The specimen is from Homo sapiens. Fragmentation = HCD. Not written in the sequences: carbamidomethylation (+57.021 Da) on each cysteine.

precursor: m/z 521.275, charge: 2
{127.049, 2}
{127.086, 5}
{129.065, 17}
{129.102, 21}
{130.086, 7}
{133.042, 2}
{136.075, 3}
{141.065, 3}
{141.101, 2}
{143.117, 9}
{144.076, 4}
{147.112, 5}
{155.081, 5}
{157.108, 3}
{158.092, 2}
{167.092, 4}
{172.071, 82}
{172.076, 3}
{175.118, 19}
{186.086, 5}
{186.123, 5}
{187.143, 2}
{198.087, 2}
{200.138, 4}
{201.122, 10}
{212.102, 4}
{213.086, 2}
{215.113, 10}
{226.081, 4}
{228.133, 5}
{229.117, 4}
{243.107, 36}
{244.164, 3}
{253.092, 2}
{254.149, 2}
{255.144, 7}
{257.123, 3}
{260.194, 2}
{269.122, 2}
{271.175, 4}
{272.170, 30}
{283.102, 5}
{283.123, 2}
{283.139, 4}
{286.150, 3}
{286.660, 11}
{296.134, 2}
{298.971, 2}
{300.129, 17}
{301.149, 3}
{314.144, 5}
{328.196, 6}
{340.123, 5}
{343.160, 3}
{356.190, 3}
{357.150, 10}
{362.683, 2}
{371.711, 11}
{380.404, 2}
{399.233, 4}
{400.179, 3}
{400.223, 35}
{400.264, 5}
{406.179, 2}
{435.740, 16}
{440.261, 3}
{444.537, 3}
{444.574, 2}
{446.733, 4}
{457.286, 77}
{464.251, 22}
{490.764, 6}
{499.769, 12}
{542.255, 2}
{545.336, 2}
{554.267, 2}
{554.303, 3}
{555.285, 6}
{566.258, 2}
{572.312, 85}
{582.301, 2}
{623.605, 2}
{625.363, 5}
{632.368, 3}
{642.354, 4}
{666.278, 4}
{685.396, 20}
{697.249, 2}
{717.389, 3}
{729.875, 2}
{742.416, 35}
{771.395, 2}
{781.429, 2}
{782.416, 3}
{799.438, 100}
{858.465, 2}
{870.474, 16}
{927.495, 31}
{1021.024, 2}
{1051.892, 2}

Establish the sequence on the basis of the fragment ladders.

Precursor neutral mass is 1040.535 Da (m/z 521.275, charge state 2+).

The y series goes from the C-terminus, and its starting value is water plus a proton (19.018):
y1 175.118: +156.100 = R
y2 272.170: +97.052 = P
y3 400.264: +128.094 = K
y4 457.286: +57.022 = G
y5 572.312: +115.026 = D
y6 685.396: +113.084 = L/I
y7 742.416: +57.020 = G
y8 799.438: +57.022 = G
y9 870.474: +71.036 = A
y10 927.495: +57.021 = G
End of the y ladder to MH+: 114.05 = a mass that would fit N, or G + G

The b ions, taken from the N-terminus, build up from a proton (1.007):
b2 172.071: +171.064 = a gap consistent with G + N
b3 243.107: +71.036 = A
b4 300.129: +57.022 = G
b5 357.150: +57.021 = G

Result: {114.05}GAGGLDGKPR, incomplete where a mass is shown. I and L are not distinguished.

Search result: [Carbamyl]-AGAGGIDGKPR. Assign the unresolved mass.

The gap of 114.05 is [Carbamyl]-A, calculated 114.043.
The peptide's calculated mass is 1040.536 Da.

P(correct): 99%
Ions assigned: 175.118 is y1+, 272.170 is y2+, 400.264 is y3+, 457.286 is y4+, 572.312 is y5+, 286.660 is y5++, 685.396 is y6+, 742.416 is y7+, 371.711 is y7++, 799.438 is y8+, 400.223 is y8++, 870.474 is y9+, 435.740 is y9++, 927.495 is y10+, 464.251 is y10++, 172.071 is b2+, 243.107 is b3+, 300.129 is b4+, 357.150 is b5+, 157.108 is y1-H2O+, 158.092 is y1-NH3+, 255.144 is y2-NH3+, 440.261 is y4-NH3+, 554.303 is y5-H2O+, 555.285 is y5-NH3+, 781.429 is y8-H2O+, 782.416 is y8-NH3+, 144.076 is a2+, 215.113 is a3+, 129.065 is GA internal, 186.086 is GAG internal, 186.123 is GK internal, 201.122 is ID-CO internal, 228.133 is GGI internal, 229.117 is ID internal, 301.149 is DGK internal, 343.160 is GGID internal